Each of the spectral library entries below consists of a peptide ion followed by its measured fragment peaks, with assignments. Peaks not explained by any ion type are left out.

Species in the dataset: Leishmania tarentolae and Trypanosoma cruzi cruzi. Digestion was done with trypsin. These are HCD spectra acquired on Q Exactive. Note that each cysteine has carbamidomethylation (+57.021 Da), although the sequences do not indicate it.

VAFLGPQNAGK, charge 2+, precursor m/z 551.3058
84.045	4	Q-NH3 immonium
84.081	6	K-NH3 immonium
86.097	22	L/I immonium
87.056	3	N immonium
101.071	5	Q immonium
120.081	100	F immonium
127.087	3	internal-GP-CO
129.102	11	y1-H2O
130.086	2	y1-NH3
143.118	28	a2
147.112	2	y1
155.081	2	internal-GP
171.113	41	b2
191.117	5	internal-AF-CO
204.134	2	y2
219.113	7	internal-AF
226.118	2	internal-PQ
233.165	28	internal-FL-CO
261.160	9	internal-FL
318.181	30	b3
340.161	3	internal-PQN
389.213	8	y4
397.182	2	internal-GPQN
411.197	2	internal-PQNA
614.327	18	y6
654.321	4	y7-NH3
671.347	61	y7
784.434	21	y8
931.506	8	y9
1002.529	5	y10
How sure: 99%

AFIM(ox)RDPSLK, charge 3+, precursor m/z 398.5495
84.081	28	K-NH3 immonium
86.097	50	L/I immonium
104.053	4	M immonium
112.087	4	R-NH3 immonium
120.081	100	F immonium
129.103	28	y1-H2O
130.086	16	y1-NH3
147.113	19	y1
191.118	48	a2
219.112	8	b2
260.197	6	y2
347.230	3	y3
426.272	6	y4-H2O
444.283	35	y4
532.255	12	internal-IM(ox)RD
How sure: 99%

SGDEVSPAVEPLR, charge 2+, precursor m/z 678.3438
102.056	3	E immonium
145.061	9	b2
175.119	8	y1
187.108	4	internal-VS
201.124	4	internal-EV-CO
229.118	5	internal-EV
245.077	19	internal-DE
260.088	34	b3
302.097	6	internal-GDE
344.145	9	internal-DEV
361.135	8	a4
368.229	4	y3-NH3
371.119	11	b4-H2O
385.256	21	y3
389.130	32	b4
391.232	5	y7++
460.205	10	a5
470.187	7	b5-H2O
488.199	9	b5
496.292	4	y4-H2O
514.298	13	y4
557.223	4	b6-H2O
575.230	6	b6
613.364	5	y5
684.405	6	y6
781.457	95	y7
868.489	100	y8
967.558	24	y9
1096.596	4	y10
How sure: 99%